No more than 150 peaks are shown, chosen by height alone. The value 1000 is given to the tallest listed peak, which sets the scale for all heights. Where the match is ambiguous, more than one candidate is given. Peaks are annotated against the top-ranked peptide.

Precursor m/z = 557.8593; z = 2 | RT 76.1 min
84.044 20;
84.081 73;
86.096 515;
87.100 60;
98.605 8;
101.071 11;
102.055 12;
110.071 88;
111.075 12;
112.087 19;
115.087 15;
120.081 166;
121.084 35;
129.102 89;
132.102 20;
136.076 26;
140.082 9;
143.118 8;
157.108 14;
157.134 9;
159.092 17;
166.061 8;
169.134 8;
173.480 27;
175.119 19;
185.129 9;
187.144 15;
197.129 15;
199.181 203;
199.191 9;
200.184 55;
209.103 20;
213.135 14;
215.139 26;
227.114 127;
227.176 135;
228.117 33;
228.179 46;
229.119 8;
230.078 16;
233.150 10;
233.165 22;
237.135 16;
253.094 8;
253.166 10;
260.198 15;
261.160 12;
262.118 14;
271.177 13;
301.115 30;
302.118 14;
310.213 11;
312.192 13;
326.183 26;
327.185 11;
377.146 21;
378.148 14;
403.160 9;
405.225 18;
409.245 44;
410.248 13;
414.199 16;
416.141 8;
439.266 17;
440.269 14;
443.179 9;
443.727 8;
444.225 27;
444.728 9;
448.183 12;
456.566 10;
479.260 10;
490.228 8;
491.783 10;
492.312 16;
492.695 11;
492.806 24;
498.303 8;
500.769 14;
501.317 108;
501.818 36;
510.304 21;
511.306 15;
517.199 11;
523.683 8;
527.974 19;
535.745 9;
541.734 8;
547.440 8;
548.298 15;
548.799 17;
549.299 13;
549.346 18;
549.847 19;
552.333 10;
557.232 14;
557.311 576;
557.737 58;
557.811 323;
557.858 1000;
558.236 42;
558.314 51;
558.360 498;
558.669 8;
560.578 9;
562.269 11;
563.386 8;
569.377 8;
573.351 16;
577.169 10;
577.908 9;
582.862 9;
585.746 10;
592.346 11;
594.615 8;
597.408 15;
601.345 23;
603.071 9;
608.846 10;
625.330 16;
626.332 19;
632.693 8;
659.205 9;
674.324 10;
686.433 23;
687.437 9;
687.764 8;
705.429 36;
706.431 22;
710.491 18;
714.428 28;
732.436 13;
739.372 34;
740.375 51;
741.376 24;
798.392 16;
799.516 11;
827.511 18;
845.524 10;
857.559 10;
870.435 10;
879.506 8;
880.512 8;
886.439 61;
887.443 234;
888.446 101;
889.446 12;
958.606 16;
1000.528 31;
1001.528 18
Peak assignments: 132.102 y1 +L | 710.491 y6 | 857.559 y7 +F | 958.606 y8 +T | 405.225 b3 +RTF | 601.345 b5 +PV | 714.428 b6 +L | 827.511 b7 +L | 492.312 b8²⁺ +R | 271.177 y2-NH3 | 573.351 a5 | 686.433 a6 | 799.516 a7 | 549.346 p-NH3²⁺ | 557.858 p²⁺ | 310.213 internal-PVL | 86.096 imm(L/I) | 112.087 imm(R-NH3) | 120.081 imm(F) | 87.100 imm(L/I) iso1 | 121.084 imm(F) iso1 | 549.847 p-NH3²⁺ iso1 | 558.360 p²⁺ iso1 | 687.437 a6 iso1
Candidates, best first:
#1 RTFPVLLRL: very strong
Modified residues: none | Calculated mass: 1113.7022 Da | Share of listed intensity explained: 39% | Bonds covered: 7 of 8 | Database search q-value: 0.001 | Source protein: DNA-dependent protein kinase catalytic subunit (PRKDC, P78527) | Location: 964-972 | Taxon: Homo sapiens | Precursor neutral mass: 1113.704 Da | Order not shown by the fragments: P4-V5
Looks chimeric with: ILFNDALVHA, 2+, precursor 556.81. Ions: 227.114 y2 | 227.176 b2 | 326.183 y3 | 439.266 y4 | 510.304 y5 | 625.330 y6 | 739.372 y7 | 886.439 y8

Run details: The sample was sourced from Homo sapiens. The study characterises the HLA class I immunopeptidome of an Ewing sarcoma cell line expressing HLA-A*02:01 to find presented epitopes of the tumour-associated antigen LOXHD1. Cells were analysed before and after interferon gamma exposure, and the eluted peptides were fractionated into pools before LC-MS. Sample conditions: run type: fraction series; strain: SK-N-MC expressing HLA-A*02:01; material: cells; health: Ewing sarcoma; treatment: interferon gamma; dose: 100 IU/mL; time: 24 h; extract: HLA class I peptides (bb7.2 immunoprecipitation); fraction: 5. No protease was used to prepare these peptides. Acquisition details: instrument Orbitrap Fusion, fragmentation HCD.